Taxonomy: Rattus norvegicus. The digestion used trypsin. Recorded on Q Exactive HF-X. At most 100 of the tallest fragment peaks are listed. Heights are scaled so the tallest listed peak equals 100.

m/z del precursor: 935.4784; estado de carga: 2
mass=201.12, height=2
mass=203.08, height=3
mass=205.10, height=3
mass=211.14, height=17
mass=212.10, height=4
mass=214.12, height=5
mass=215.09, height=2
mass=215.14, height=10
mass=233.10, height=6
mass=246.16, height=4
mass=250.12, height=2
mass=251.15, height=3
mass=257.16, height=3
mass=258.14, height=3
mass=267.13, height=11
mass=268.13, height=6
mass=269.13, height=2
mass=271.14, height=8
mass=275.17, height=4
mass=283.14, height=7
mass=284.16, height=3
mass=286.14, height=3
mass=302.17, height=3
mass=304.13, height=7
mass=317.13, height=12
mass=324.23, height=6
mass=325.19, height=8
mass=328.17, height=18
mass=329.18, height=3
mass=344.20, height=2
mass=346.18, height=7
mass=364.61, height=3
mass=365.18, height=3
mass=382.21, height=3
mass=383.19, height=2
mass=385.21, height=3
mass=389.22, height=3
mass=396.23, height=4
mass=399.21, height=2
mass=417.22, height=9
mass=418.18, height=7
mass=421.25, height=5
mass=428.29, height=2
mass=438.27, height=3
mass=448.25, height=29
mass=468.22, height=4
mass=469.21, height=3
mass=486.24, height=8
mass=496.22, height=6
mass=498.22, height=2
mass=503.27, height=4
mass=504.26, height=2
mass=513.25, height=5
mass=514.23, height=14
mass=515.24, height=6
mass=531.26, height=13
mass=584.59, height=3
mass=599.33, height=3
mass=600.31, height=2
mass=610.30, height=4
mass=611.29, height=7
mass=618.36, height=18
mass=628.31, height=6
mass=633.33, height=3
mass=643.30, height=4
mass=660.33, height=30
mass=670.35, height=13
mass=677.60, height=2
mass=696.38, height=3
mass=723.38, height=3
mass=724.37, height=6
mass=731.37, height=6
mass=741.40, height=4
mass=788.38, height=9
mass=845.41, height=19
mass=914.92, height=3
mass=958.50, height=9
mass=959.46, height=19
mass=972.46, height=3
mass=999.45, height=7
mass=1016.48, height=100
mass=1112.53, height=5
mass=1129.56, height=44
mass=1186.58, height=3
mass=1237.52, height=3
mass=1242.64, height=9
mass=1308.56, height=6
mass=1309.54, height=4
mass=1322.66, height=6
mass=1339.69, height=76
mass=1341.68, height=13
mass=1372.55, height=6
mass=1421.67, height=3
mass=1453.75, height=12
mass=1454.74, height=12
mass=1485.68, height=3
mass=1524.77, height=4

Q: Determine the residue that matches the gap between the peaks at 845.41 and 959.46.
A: Between the peaks lies a gap of 114.05, matching asparagine (N), for which the residue mass is 114.04.

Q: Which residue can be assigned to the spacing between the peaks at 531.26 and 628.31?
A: The separation is 97.05, consistent with proline (P) at residue mass 97.05.

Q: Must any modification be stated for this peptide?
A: Nope.

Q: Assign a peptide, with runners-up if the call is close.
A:
* LTMANPIIGNGGAPDTTAR [high]

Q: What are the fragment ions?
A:
215.14  b2
246.16  y2
283.14  int. ANP
304.13  int. TMA
317.13  int. MAN
324.23  int. PII
325.19  int. NPI
328.17  b3-H2O
346.18  b3
389.22  a4
399.21  b4-H2O
417.22  b4
438.27  int. NPII
448.25  y4
513.25  b5-H2O
514.23  b5-NH3
531.26  b5
610.30  b6-H2O
611.29  b6-NH3
628.31  b6
643.30  y6-NH3
660.33  y6
670.35  y14(2+)
723.38  b7-H2O
724.37  b7-NH3
731.37  y7
741.40  b7
788.38  y8
845.41  y9
959.46  y10
999.45  y11-NH3
1016.48  y11
1112.53  y12-NH3
1129.56  y12
1242.64  y13
1322.66  y14-NH3
1339.69  y14
1453.75  y15
1524.77  y16